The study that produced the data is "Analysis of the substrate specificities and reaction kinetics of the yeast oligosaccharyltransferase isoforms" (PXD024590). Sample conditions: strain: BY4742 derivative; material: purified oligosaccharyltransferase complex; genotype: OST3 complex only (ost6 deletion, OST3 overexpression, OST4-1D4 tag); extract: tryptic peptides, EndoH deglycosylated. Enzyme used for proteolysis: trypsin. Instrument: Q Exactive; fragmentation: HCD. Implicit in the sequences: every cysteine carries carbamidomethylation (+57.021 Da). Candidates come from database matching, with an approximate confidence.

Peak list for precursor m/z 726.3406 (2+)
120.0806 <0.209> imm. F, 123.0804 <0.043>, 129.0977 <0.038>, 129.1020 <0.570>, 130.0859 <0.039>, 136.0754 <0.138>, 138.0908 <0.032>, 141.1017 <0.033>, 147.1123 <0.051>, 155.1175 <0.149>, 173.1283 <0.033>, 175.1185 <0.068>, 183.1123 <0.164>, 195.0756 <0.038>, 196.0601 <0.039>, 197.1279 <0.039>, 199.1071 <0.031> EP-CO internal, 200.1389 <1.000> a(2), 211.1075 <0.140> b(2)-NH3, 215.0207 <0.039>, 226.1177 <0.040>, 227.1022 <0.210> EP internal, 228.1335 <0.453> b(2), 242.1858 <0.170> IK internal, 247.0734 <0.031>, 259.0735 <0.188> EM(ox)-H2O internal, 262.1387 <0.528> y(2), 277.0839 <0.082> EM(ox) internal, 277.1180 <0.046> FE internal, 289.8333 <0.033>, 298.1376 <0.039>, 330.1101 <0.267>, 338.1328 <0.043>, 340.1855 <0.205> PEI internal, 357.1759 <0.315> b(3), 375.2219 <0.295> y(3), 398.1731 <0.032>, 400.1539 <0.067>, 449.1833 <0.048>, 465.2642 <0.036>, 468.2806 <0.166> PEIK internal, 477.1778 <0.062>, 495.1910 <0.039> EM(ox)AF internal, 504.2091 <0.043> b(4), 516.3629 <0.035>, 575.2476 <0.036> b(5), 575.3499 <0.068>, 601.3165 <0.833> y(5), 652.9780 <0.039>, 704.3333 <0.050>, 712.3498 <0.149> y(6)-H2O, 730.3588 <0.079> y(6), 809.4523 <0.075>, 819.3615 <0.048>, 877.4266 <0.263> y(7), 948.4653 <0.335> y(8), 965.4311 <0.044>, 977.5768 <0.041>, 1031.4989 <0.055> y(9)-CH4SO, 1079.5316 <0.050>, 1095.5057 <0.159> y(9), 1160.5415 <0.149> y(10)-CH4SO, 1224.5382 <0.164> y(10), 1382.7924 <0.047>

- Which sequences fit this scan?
    NLEM(ox)AFEPEIKD	confident, 99%

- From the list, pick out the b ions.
  b2, b3, b4 and b5.

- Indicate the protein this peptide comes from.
  Dolichyl-diphosphooligosaccharide--protein glycosyltransferase subunit SWP1 (SWP1, Q02795), residues 91 to 102.

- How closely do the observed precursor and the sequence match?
  The deviation from the calculated m/z of 726.3398 is +1.1 ppm.